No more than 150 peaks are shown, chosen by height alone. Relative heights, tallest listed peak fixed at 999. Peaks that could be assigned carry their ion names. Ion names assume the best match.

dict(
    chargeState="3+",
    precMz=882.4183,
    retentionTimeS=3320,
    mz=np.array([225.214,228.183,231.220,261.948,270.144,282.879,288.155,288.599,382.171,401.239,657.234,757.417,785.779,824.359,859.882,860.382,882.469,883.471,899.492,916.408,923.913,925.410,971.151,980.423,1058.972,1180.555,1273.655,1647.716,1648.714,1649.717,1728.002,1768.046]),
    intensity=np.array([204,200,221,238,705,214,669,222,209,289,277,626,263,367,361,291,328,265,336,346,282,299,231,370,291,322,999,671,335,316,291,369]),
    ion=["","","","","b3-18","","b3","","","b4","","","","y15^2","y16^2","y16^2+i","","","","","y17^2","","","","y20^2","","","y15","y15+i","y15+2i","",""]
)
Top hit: SSILQAAQQAPEDSGRTPVC[+57.0215]GAC[+57.0215]NK (probable, 90%)
Chemical formula: C106H177N35O40S2 | Source protein: PDZ and LIM domain protein 7 (PDLIM7, A0A671UTD6) | Precursor neutral mass: 2644.233 Da

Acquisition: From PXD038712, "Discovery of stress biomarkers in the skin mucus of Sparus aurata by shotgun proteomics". organism=Sparus aurata. The sample: material: skin mucus; treatment: hypoxia. Cleavage enzyme: trypsin. Acquisition was done on Q Exactive.